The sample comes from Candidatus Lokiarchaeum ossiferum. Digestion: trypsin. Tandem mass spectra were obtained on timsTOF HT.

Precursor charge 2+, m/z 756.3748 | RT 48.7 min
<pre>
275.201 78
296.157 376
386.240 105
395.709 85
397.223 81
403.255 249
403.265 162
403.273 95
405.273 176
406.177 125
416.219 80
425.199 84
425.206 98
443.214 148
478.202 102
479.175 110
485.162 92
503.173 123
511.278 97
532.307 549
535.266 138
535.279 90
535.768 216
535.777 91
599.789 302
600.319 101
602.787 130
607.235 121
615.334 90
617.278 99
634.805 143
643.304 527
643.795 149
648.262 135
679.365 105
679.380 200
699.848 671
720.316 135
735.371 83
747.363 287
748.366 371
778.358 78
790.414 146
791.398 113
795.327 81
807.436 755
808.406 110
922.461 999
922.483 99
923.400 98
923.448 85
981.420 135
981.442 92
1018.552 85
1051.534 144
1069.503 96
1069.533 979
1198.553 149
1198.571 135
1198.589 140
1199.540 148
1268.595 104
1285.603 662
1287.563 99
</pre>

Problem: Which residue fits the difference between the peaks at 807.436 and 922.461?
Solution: Observed difference: 115.025. Matching residue: aspartate (D). Residue mass: 115.027.

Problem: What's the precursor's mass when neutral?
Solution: 1510.735 Da, i.e. (m/z − 1.00728) × 2.

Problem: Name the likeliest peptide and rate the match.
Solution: [Acetyl]-ALSEFDQFEQKK
Probability correct: 99%

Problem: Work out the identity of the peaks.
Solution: 296.157: b3-H2O, 386.240: y3-NH3, 395.709: y6-NH3^2+, 403.265: y3, 425.206: b4-H2O, 443.214: b4, 479.175: internal SEFD, 532.307: y4, 535.266: y8^2+, 599.789: y9^2+, 643.304: y10^2+, 679.380: y5, 699.848: y11^2+, 747.363: precursor-H2O^2+, 790.414: y6-NH3, 807.436: y6, 922.461: y7, 1069.533: y8, 1198.571: y9, 1285.603: y10

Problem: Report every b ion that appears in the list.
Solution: b4.